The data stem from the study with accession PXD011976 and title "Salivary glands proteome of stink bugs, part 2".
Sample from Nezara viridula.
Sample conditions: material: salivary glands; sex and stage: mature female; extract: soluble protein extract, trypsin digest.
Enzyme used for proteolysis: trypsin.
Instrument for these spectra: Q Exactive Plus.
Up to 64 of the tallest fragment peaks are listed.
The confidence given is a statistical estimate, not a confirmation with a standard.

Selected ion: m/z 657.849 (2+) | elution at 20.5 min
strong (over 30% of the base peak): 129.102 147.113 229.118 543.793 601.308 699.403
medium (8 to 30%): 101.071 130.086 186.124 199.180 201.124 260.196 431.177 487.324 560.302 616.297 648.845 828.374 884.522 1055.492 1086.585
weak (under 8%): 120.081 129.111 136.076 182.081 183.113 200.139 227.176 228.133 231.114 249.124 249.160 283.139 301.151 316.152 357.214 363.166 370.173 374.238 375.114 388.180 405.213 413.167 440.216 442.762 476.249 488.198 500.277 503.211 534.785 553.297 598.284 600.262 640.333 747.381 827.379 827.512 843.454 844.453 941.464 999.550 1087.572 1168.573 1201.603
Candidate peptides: {"LDSDGKPDLNIK": 0.99}
Formula: C56H95N15O21; Share of listed intensity explained: 82%; Bond coverage: 10 of 11; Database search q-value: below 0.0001; Species: Nezara viridula; Neutral mass: 1313.683 Da; Residues whose order the peaks leave open: P7-D8
Explained peaks:
129.102 → y1-H2O
130.086 → y1-NH3
147.113 → y1
186.124 → internal-GK
200.139 → internal-LN-CO
201.124 → a2
228.133 → internal-LN
229.118 → b2
260.196 → y2
301.151 → internal-DGK
316.152 → b3
357.214 → y3-NH3
374.238 → y3
375.114 → internal-DSDG
388.180 → internal-SDGK
413.167 → b4-H2O
431.177 → b4
440.216 → internal-PDLN
442.762 → y8++
487.324 → y4
488.198 → b5
500.277 → y9++
534.785 → y10-H2O++
543.793 → y10++
553.297 → internal-PDLNI
598.284 → b6-H2O
601.308 → y11++
616.297 → b6
648.845 → precursor-H2O++
699.403 → y6
828.374 → b8
884.522 → y8
941.464 → b9
999.550 → y9
1055.492 → b10
1086.585 → y10
1168.573 → b11
1201.603 → y11